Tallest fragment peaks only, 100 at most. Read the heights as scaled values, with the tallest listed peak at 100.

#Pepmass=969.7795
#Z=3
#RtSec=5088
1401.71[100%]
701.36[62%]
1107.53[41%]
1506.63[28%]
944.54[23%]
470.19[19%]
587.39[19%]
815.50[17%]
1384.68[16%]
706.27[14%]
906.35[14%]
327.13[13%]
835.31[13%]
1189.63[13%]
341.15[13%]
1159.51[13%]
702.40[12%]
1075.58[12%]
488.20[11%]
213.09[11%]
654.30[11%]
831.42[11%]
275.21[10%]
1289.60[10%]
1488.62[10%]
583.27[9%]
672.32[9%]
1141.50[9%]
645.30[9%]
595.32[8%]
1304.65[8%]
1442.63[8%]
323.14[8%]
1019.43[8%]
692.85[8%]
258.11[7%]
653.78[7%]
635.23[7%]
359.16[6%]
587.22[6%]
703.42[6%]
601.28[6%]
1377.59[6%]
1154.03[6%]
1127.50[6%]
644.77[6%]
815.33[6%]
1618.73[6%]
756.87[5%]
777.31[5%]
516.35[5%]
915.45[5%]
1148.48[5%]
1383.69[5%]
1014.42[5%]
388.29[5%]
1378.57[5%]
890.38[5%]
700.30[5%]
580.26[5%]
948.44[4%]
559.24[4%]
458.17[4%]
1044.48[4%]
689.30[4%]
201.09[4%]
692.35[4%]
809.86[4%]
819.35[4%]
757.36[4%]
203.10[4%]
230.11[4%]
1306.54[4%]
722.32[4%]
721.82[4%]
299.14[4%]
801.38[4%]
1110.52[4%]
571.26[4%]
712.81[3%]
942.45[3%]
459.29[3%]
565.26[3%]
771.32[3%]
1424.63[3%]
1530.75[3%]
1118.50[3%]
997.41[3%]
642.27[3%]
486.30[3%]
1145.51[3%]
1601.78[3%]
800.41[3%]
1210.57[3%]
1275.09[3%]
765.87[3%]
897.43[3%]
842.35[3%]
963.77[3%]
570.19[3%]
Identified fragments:
- 275.21: y2
- 388.29: y3
- 516.35: y4
- 587.39: y5
- 815.50: y7
- 944.54: y8
- 1075.58: y9
- 1189.63: y10
- 595.32: y10^2
- 1304.65: y11
- 1401.71: y12
- 701.36: y12^2
- 1530.75: y13
- 765.87: y13^2
- 1601.78: y14
- 1118.50: y19^2
- 1154.03: y20^2
- 1210.57: y21^2
- 1275.09: y22^2
- 359.16: b3
- 488.20: b4
- 601.28: b5
- 672.32: b6
- 800.41: b7
- 915.45: b8
- 1044.48: b9
- 1159.51: b10
- 580.26: b10^2
- 1306.54: b11
- 653.78: b11^2
- 1377.59: b12
- 689.30: b12^2
- 1506.63: b13
- 1383.69: y12-H2O
- 1384.68: y12-NH3
- 692.35: y12-H2O^2
- 692.85: y12-NH3^2
- 756.87: y13-H2O^2
- 757.36: y13-NH3^2
- 1145.51: y20-NH3^2
- 213.09: b2-H2O
- 341.15: b3-H2O
- 470.19: b4-H2O
- 583.27: b5-H2O
- 654.30: b6-H2O
- 897.43: b8-H2O
- 1141.50: b10-H2O
- 571.26: b10-H2O^2
- 644.77: b11-H2O^2
- 1442.63: b13-CH4SO
- 1488.62: b13-H2O
- 203.10: a2
- 963.77: p-H2O^3
- 201.09: internal AE
- 230.11: internal TQ
- 258.11: internal QE
- 327.13: internal PDN
- 458.17: internal PDNM
- 587.22: internal PDNME
- 700.30: internal PDNMEI
Call: ETQELAKDEDM(+15.99)AEPDNMEIDAQIKK [0.99]
PTMs: oxidation on M11; Formula: C119H195N31O49S2; Theoretical neutral mass: 2906.3161 Da; Share of listed intensity explained: 70%; Backbone bonds with an ion: 20 of 24; Precursor neutral mass: 2906.317 Da

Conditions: Organism: Arabidopsis thaliana. Sample details: material: seedling nuclei; time: 10 days old; genotype: DEK3-GFP wild type; treatment: GFP immunoprecipitation; extract: anti-GFP pull-down of cross-linked nuclear extract. Proteolysis was carried out with trypsin. How were the spectra acquired? On Q Exactive, using HCD.